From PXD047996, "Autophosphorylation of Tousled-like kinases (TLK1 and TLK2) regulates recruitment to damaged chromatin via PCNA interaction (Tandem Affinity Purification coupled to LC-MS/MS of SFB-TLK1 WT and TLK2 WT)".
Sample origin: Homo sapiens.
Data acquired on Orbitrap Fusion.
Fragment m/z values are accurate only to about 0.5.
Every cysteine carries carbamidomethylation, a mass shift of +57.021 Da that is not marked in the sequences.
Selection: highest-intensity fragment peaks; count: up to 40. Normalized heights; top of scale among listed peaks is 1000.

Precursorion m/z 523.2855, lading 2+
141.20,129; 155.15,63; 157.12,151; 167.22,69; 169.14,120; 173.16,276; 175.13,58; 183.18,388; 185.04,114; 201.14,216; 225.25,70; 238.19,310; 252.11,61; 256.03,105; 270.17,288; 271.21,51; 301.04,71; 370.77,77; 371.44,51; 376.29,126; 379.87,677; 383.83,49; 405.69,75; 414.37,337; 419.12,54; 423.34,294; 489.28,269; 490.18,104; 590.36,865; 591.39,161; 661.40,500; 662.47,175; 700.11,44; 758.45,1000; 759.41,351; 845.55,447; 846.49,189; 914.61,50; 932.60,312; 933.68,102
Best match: [Acetyl]-ASRVDAVASK [0.35]; alternatively ASRVDAVASK[Acetyl] [0.05]
The site of the modification is ambiguous.
Measured neutral mass: 1044.556 Da
Peak assignments (first sequence):
141.20,129 ?; 155.15,63 ?; 157.12,151 ?; 167.22,69 ?; 169.14,120 ?; 173.16,276 a2; 175.13,58 ?; 183.18,388 b2-H2O; 185.04,114 ?; 201.14,216 b2; 225.25,70 ?; 238.19,310 y5^2; 252.11,61 ?; 256.03,105 ?; 270.17,288 ?; 271.21,51 ?; 301.04,71 ?; 370.77,77 ?; 371.44,51 b7^2; 376.29,126 ?; 379.87,677 ?; 383.83,49 ?; 405.69,75 ?; 414.37,337 ?; 419.12,54 ?; 423.34,294 y8^2; 489.28,269 ?; 490.18,104 ?; 590.36,865 y6; 591.39,161 y6 iso1; 661.40,500 ?; 662.47,175 ?; 700.11,44 ?; 758.45,1000 ?; 759.41,351 ?; 845.55,447 y8; 846.49,189 y8 iso1; 914.61,50 y9-H2O; 932.60,312 y9; 933.68,102 y9 iso1